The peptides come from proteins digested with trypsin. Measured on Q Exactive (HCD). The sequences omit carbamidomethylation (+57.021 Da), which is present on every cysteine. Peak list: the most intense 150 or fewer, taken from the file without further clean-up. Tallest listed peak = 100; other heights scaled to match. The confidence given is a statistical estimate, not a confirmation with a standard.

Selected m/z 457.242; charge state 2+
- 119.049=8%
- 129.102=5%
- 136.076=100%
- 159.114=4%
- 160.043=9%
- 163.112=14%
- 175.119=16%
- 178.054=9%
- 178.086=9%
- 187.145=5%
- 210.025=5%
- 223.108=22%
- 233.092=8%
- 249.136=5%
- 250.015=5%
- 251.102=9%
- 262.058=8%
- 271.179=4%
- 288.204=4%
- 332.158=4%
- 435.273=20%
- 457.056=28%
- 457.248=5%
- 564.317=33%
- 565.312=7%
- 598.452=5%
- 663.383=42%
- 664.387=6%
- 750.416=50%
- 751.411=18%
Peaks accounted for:
ion	m/z
y_1 +R	175.119
y_2 +L	288.204
y_3 +F	435.273
y_4 +E	564.317
y_5 +V	663.383
y_6 +S	750.416
b_2 +YS	251.102
y_2-NH3	271.179
b_2-H2O	233.092
b_3-H2O	332.158
a_2	223.108
imm Y	136.076
y_5+i	664.387
Putative peptide: YSVEFLR - near certain
Modified residues: none | Formula: C43H64N10O12 | Measured neutral mass: 912.469 Da